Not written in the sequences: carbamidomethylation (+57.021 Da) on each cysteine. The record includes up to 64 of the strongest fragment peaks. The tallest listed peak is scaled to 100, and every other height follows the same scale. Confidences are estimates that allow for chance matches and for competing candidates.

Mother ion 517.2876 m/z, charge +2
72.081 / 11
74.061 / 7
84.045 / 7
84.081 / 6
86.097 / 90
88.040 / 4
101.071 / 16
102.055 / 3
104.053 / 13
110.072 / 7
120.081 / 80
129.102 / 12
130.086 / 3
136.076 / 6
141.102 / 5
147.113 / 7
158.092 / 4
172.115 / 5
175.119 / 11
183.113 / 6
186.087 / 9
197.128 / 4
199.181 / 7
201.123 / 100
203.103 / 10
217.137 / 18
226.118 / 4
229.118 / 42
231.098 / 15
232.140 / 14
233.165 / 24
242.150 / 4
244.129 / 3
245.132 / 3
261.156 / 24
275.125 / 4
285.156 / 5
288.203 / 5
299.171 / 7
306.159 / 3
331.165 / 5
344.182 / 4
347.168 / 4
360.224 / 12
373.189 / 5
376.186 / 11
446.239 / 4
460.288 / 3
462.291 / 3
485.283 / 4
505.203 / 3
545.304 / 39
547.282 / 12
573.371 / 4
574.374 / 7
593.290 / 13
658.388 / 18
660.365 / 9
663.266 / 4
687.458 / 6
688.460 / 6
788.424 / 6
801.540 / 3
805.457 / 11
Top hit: DLFLGQVNK
P(correct): 99%
Alternatives: none found
PTMs: none; Molecular formula: C47H76N12O14; Theoretical neutral mass: 1032.5604 Da; Mass error: +0.2 ppm; Share of listed intensity explained: 66%; Neutral mass: 1032.561 Da
Fragment annotation:
| m/z | ion |
|---|---|
| 201.123 | a2 |
| 86.097 | Imm-L/I |
| 120.081 | Imm-F |
| 229.118 | b2 |
| 545.304 | y5 |
| 261.156 | y2 |
| 658.388 | y6 |
| 101.071 | Imm-Q |
| 129.102 | y1-18 |
| 360.224 | y3 |
| 805.457 | y7 |
| 72.081 | Imm-V |
| 376.186 | b3 |
| 186.087 | GQ internal |
| 84.045 | Imm-Q-17 |
| 299.171 | LGQ internal |
| 147.113 | y1 |
| 84.081 | Imm-K-17 |
| 788.424 | y7-17 |
| 285.156 | GQV internal |
| 88.040 | a1 |
| 446.239 | FLGQ internal |
| 158.092 | GQ-28 internal |
| 130.086 | y1-17 |
| 244.129 | y2-17 |

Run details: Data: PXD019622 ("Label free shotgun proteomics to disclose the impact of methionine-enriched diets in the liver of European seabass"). Species of origin: Dicentrarchus labrax. Recorded for this sample: material: liver; time: 85 days of feeding. Protein cleavage by trypsin. MS used: Q Exactive.